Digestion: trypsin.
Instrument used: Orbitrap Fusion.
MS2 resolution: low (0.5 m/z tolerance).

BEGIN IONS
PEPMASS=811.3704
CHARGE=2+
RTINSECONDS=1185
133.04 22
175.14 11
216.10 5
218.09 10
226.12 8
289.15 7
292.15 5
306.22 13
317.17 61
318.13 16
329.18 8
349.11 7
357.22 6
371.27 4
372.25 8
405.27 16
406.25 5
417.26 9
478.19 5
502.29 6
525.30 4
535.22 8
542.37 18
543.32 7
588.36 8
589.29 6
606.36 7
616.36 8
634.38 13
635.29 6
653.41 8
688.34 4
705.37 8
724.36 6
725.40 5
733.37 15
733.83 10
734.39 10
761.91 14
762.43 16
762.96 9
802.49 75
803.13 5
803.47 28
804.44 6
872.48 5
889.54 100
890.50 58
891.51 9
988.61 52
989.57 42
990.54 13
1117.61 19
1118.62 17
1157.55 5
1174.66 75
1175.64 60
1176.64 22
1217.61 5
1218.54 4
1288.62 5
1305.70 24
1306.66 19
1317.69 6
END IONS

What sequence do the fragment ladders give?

Precursor (2+) at m/z 811.3704: neutral mass 1620.726 Da.

y ladder from the C-terminus, baseline water + proton = 19.018:
y1 175.14: +156.12 = R
y2 306.22: +131.08 = M
y3 405.27: +99.05 = V
y4 542.37: +137.10 = H
y5 705.37: +163.00 = Y
y7 889.54: +184.17 = tentatively A + L/I, or P + S, order unknown
y8 988.61: +99.07 = V
y9 1117.61: +129.00 = E
y10 1174.66: +57.05 = G
y11 1305.70: +131.04 = M
From the final y ion to the full peptide (MH+): 316.03 = tentatively C(+57.02) + R, order unknown

b ions: N-terminus first, starting mass one proton (1.007):
b? 317.17: +316.16 = tentatively C(+57.02) + R, order unknown
b? 634.38: +317.21 = tentatively M + W, order unknown
b? 733.37: +98.99 = V
b? 1217.61: +484.24 = a gap (residues unknown)
Last b ion to whole peptide (MH+, less water): 386.11 = a gap (residues unknown)

What the steps support is {316.16}MGEV{184.17}YHVMR; they leave the rest open.

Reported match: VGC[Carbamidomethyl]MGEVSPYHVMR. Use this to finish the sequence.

316.16 = VGC[Carbamidomethyl] (calculated 316.121)
184.17 = SP (calculated 184.085)
The peptide's calculated mass is 1620.721 Da.

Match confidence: confident
Ion assignments:
  175.14 y1+
  306.22 y2+
  317.17 b3+
  405.27 y3+
  406.25 y3+ isotope
  525.30 y4-NH3+
  542.37 y4+
  543.32 y4+ isotope
  606.36 a6+
  616.36 b6-H2O+
  634.38 b6+
  635.29 b6+ isotope
  653.41 y11++
  688.34 y5-NH3+
  705.37 y5+
  733.37 b7+
  761.91 y13++
  872.48 y7-NH3+
  889.54 y7+
  890.50 y7+ isotope
  988.61 y8+
  1117.61 y9+
  1118.62 y9+ isotope
  1157.55 y10-NH3+
  1174.66 y10+
  1175.64 y10+ isotope
  1217.61 b11+
  1218.54 b11+ isotope
  1305.70 y11+
  1306.66 y11+ isotope